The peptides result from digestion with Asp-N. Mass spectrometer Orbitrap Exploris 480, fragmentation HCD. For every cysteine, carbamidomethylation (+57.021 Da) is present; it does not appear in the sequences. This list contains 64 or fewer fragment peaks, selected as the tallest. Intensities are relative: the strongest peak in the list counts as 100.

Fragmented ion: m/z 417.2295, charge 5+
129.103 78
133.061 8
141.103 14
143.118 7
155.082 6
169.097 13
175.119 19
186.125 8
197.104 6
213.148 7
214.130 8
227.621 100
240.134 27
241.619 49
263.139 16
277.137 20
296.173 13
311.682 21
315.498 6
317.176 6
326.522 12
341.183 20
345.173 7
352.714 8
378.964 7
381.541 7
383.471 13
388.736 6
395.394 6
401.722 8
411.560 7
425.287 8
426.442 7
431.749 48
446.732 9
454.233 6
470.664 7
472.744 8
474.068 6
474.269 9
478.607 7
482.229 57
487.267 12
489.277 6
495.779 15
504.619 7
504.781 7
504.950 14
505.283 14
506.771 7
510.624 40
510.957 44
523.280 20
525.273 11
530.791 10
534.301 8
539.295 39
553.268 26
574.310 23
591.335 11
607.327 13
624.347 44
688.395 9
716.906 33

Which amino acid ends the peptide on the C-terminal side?
The residue is arginine (R).

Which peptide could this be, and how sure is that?
GRMHAPGKGISQSALPYRR, 85%; or GRMHAPGKGLSQSALPYRR, 15%
These differ only by I and L, which have the same mass.

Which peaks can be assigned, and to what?
m/z 482.229: b4
m/z 241.619: b4^2
m/z 431.749: y7^2
m/z 624.347: y11^2
m/z 510.957: y14^3+i
m/z 510.624: y14^3
m/z 539.295: y9^2
m/z 716.906: y13^2
m/z 553.268: b5
m/z 574.310: y4-NH3
m/z 277.137: b5^2
m/z 175.119: y1
m/z 495.779: y8^2
m/z 141.103: int(AP-CO)
m/z 296.173: y4^2
m/z 169.097: int(AP)
m/z 487.267: y8-NH3^2
m/z 591.335: y4
m/z 525.273: a5
m/z 446.732: b9^2
m/z 688.395: y12^2
m/z 186.125: int(GK)
m/z 214.130: b2
m/z 534.301: y15^3
m/z 352.714: y5^2
m/z 345.173: b3
m/z 454.233: a4
m/z 155.082: int(PG)
m/z 317.176: a3
m/z 197.104: b2-NH3

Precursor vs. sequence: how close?
Calculated m/z: 417.2286; error: +2.2 ppm.

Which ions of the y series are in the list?
y1, y4, y5, y7, y8, y9, y11, y12, y13, y14 and y15.

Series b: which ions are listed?
b2, b3, b4, b5 and b9.

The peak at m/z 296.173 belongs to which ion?
mz=296.173; ion=y4^2; description=the last 4 residues (PYRR), charge 2+